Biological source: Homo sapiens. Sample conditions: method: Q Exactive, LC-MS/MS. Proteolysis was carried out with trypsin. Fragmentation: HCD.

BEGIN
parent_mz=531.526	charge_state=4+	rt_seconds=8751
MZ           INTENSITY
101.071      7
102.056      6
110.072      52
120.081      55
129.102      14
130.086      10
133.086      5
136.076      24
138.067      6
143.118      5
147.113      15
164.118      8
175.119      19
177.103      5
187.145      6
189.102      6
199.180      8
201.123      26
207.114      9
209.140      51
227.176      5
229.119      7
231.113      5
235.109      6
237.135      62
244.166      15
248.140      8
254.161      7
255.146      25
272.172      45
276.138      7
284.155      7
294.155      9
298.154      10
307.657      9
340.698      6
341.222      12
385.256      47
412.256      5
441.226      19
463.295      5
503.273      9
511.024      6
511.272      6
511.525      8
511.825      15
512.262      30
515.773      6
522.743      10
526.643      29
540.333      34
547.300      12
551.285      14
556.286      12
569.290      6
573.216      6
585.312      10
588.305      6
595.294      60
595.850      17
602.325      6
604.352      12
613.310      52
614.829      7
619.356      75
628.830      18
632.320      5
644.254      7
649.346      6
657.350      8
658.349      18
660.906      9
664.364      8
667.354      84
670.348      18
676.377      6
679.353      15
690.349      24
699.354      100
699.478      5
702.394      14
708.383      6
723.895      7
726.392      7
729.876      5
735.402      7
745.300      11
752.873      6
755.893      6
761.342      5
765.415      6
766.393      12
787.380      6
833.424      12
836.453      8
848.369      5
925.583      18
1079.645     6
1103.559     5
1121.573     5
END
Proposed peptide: HVGFATIPRNYTM(ox)SFLPR
Estimated confidence: very high
Other contenders: -
PTMs: oxidation on M13; Formula: C97H147N27O25S; Theoretical neutral mass: 2122.0782 Da; Intensity explained: 64%; Bond coverage: 13 of 17; Neutral mass: 2122.075 Da; Order taken from the database: H1-V2, P8-N10, S14-F15
Peak labels:
110.072  immonium H
120.081  immonium F
136.076  immonium Y
175.119  y1
207.114  internal-SF-28
209.140  a2
235.109  internal-SF
237.135  b2
254.161  y2-18
255.146  y2-17
272.172  y2
294.155  b3
298.154  b6-18^2
385.256  y3
441.226  b4
512.262  b5
547.300  b10^2
585.312  a6
595.294  b6-18
602.325  y5-17
613.310  b6
619.356  y5
628.830  b11^2
632.320  internal-PRNYT
667.354  y11-64^2
670.348  b12-18^2
679.353  b12^2
690.349  y11-18^2
699.354  y11^2
702.394  y6-64
708.383  b7-18
723.895  y12-64^2
726.392  b7
752.873  b13^2
755.893  y12^2
766.393  y6
787.380  b14-18^2
833.424  y14-17^2